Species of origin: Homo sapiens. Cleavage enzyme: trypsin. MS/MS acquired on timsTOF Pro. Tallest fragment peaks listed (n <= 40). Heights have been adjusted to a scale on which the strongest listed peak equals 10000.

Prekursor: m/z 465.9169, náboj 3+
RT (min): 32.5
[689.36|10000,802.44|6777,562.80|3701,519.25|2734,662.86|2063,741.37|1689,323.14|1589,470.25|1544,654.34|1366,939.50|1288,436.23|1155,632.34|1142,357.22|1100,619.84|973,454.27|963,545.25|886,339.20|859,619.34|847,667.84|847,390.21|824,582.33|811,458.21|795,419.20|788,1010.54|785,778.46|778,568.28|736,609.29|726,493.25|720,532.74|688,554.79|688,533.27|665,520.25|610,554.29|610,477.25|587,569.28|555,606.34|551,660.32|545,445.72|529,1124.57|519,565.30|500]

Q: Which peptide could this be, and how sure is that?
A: ASINAHLGIEQSR
Posterior probability: 99%

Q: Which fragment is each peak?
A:
ion	m/z
y3	390.21
int INAH	436.23
y8^2+	470.25
y4	519.25
y10-17^2+	554.29
y10^2+	562.80
y11^2+	619.34
y11^2+ 13C	619.84
y5	632.34
y12-17^2+	654.34
y12^2+	662.86
y6	689.36
y7	802.44
y8	939.50
y9	1010.54
y10	1124.57

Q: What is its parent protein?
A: Casein kinase I isoform alpha-like (CSNK1A1L, Q8N752), residues 188 to 200; number of other genes with the same peptide: 1.

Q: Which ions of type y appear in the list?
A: y3, y4, y5, y6, y7, y8, y9, y10, y11 and y12.